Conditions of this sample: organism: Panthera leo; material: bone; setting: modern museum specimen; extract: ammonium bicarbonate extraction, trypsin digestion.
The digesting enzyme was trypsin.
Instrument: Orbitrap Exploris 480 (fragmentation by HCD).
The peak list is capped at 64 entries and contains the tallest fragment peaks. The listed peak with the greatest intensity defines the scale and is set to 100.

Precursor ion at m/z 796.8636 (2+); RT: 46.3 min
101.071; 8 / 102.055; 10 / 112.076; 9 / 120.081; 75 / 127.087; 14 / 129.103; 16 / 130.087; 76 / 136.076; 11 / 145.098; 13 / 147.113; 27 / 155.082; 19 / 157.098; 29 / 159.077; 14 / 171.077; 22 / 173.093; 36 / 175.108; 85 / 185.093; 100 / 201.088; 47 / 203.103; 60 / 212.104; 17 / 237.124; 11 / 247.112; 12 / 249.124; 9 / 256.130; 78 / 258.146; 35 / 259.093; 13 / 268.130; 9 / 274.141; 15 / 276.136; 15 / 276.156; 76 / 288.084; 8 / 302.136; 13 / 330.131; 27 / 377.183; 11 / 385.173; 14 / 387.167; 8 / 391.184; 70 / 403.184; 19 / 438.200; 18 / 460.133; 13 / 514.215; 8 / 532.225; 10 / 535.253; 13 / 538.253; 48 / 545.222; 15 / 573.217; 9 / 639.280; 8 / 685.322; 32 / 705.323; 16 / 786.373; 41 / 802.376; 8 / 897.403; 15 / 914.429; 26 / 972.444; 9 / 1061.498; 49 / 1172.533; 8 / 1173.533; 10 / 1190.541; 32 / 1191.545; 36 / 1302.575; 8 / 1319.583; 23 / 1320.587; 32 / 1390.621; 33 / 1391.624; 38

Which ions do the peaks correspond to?
147.113 → y1
276.156 → y2
391.184 → y3
538.253 → y4
685.322 → y5
786.373 → y6
914.429 → y7
1061.498 → y8
1190.541 → y9
1319.583 → y10
1390.621 → y11
203.103 → b2
274.141 → b3
403.184 → b4
532.225 → b5
129.103 → y1-H2O
130.087 → y1-NH3
258.146 → y2-H2O
897.403 → y7-NH3
1172.533 → y9-H2O
185.093 → b2-H2O
256.130 → b3-H2O
385.173 → b4-H2O
514.215 → b5-H2O
175.108 → a2
145.098 → int. TA-CO
155.082 → int. TA-H2O
173.093 → int. TA
201.088 → int. AE
249.124 → int. TF
259.093 → int. EE
276.136 → int. FQ
302.136 → int. TAE
330.131 → int. AEE
377.183 → int. FQT
101.071 → immonium Q
102.055 → immonium E
120.081 → immonium F
1173.533 → y9-H2O M+1
1191.545 → y9 M+1
1320.587 → y10 M+1
1391.624 → y11 M+1

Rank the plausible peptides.
TTAEEFQTFFN(+0.98)EK - secure